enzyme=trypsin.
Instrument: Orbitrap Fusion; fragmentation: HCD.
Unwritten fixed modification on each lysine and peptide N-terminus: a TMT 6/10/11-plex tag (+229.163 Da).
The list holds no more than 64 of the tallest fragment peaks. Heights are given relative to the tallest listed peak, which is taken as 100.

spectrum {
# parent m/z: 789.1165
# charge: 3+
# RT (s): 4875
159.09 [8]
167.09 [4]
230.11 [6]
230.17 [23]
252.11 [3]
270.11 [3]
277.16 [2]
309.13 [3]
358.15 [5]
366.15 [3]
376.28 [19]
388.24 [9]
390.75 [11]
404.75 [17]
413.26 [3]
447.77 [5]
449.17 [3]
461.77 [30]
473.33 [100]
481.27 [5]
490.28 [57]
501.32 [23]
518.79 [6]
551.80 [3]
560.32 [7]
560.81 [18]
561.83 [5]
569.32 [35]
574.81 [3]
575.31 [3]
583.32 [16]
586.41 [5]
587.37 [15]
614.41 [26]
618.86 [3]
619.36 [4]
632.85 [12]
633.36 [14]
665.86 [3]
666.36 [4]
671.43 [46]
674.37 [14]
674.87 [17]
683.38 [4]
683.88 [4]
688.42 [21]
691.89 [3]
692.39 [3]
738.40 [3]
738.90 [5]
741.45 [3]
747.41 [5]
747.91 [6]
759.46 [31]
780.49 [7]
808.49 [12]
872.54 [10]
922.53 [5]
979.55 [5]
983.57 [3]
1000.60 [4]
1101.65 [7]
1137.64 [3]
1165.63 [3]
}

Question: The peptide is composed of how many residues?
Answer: It contains 18 residues.

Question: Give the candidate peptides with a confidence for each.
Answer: GTLIGHNGWVTQIATNPK - near certain, 99%

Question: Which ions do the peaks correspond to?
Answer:
m/z 159.09: immonium W
m/z 230.11: int TQ
m/z 230.17: cleaved tag
m/z 252.11: int HN
m/z 309.13: int GHN
m/z 358.15: int NGW
m/z 366.15: int GHNG
m/z 376.28: y1
m/z 388.24: b2
m/z 404.75: b6^2
m/z 461.77: b7^2
m/z 473.33: y2
m/z 481.27: b8-H2O^2
m/z 490.28: b8^2
m/z 501.32: b3
m/z 574.81: b9-NH3^2
m/z 575.31: b9-NH3^2 iso1
m/z 583.32: b9^2
m/z 586.41: a4
m/z 587.37: y3
m/z 614.41: b4
m/z 632.85: b10^2
m/z 633.36: b10^2 iso1
m/z 671.43: b5
m/z 674.37: b11-H2O^2
m/z 674.87: b11-H2O^2 iso1
m/z 683.38: b11^2
m/z 683.88: b11^2 iso1
m/z 688.42: y4
m/z 738.40: b12-H2O^2
m/z 738.90: b12-H2O^2 iso1
m/z 741.45: y5-H2O
m/z 747.41: b12^2
m/z 747.91: b12^2 iso1
m/z 759.46: y5
m/z 780.49: a6
m/z 808.49: b6
m/z 872.54: y6
m/z 922.53: b7
m/z 979.55: b8
m/z 983.57: y7-NH3
m/z 1000.60: y7
m/z 1101.65: y8
m/z 1137.64: a9
m/z 1165.63: b9

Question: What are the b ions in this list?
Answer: b2, b3, b4, b5, b6, b7, b8, b9, b10, b11 and b12.